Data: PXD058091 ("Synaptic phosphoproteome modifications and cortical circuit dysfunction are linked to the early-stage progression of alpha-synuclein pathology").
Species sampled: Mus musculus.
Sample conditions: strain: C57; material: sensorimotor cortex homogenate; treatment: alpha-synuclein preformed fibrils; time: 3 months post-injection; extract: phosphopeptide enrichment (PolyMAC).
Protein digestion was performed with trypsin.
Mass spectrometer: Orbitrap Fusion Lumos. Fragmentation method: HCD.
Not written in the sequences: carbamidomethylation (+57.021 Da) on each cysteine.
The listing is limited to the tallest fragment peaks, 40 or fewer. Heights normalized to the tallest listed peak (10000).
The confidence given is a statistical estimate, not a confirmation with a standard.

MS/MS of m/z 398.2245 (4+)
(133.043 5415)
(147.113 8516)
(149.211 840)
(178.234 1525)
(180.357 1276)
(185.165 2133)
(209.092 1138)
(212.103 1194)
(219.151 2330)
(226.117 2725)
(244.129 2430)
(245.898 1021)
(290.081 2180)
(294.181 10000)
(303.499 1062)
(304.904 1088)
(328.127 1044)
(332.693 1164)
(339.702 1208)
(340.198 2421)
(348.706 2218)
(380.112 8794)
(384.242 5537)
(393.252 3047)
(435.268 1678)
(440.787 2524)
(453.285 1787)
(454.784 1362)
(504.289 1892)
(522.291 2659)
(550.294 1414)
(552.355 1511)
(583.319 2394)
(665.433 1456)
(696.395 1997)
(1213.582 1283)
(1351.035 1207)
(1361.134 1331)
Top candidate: KDPNKLVLCEVFK
Chance of being right: 99%
Molecular formula: C72H120N18O20S
Monoisotopic mass: 1588.8647 Da
Mass error: +2.6 ppm
Share of listed intensity explained: 60%
Cleavages seen: 8 of 12
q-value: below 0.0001
Source protein: Glutamine synthetase (Glul, P15105)
Protein's organism: Mus musculus
Stretches of unproven order: K1-D2, P3-K5, V7-L8
Annotation:
(133.043 5415) imm C(cam)
(147.113 8516) y1
(149.211 840) unassigned
(178.234 1525) unassigned
(180.357 1276) unassigned
(185.165 2133) unassigned
(209.092 1138) unassigned
(212.103 1194) int(PN)
(219.151 2330) unassigned
(226.117 2725) b2-H2O
(244.129 2430) b2
(245.898 1021) unassigned
(290.081 2180) int(CE)
(294.181 10000) y2
(303.499 1062) unassigned
(304.904 1088) unassigned
(328.127 1044) unassigned
(332.693 1164) unassigned
(339.702 1208) b6-H2O²⁺
(340.198 2421) b6-NH3²⁺
(348.706 2218) b6²⁺
(380.112 8794) unassigned
(384.242 5537) unassigned
(393.252 3047) y3
(435.268 1678) unassigned
(440.787 2524) unassigned
(453.285 1787) int(PNKL)
(454.784 1362) b8²⁺
(504.289 1892) y8²⁺
(522.291 2659) y4
(550.294 1414) unassigned
(552.355 1511) int(PNKLV)
(583.319 2394) b5
(665.433 1456) int(PNKLVL)
(696.395 1997) b6
(1213.582 1283) unassigned
(1351.035 1207) unassigned
(1361.134 1331) unassigned